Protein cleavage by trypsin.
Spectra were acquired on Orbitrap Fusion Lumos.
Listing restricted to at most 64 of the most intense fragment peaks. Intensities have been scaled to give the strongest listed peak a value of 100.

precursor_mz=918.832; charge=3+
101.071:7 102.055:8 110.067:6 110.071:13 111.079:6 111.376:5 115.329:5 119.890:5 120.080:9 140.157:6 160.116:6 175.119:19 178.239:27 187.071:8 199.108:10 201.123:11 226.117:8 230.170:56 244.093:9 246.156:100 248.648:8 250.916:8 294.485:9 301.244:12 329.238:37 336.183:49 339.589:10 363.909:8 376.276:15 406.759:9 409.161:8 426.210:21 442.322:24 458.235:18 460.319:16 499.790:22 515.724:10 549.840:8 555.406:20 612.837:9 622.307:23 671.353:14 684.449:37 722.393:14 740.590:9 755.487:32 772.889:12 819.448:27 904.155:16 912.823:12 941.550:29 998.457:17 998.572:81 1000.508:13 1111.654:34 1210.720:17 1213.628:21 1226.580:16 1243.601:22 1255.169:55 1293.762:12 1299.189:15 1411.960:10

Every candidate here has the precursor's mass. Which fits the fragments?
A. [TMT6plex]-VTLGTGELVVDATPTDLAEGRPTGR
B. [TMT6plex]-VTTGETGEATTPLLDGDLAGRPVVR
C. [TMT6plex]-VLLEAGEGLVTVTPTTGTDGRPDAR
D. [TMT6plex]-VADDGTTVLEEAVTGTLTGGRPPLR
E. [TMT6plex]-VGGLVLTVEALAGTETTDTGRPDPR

[TMT6plex]-VLLEAGEGLVTVTPTTGTDGRPDAR, labeled C.

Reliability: 99%
Annotated peaks: 246.156 (y2) | 998.572 (b8) | 230.170 (intact tag) | 1255.169 (b23^2) | 336.183 (y6^2) | 329.238 (b1) | 684.449 (b4) | 1111.654 (b9) | 755.487 (b5) | 941.550 (b7) | 442.322 (b2) | 622.307 (y12^2) | 1243.601 (y12) | 1213.628 (y24^2) | 426.210 (DGRP internal) | 555.406 (b3) | 175.119 (y1) | 458.235 (y4) | 1210.720 (b10) | 1226.580 (y12-NH3) | 671.353 (y6) | 1000.508 (y20^2) | 912.823 (prec-H2O^3) | 1293.762 (b11-H2O) | 301.244 (a1) | 772.889 (y15^2) | 201.123 (VT internal) | 199.108 (TP internal) | 244.093 (GEG internal) | 102.055 (imm E) | 187.071 (GE internal)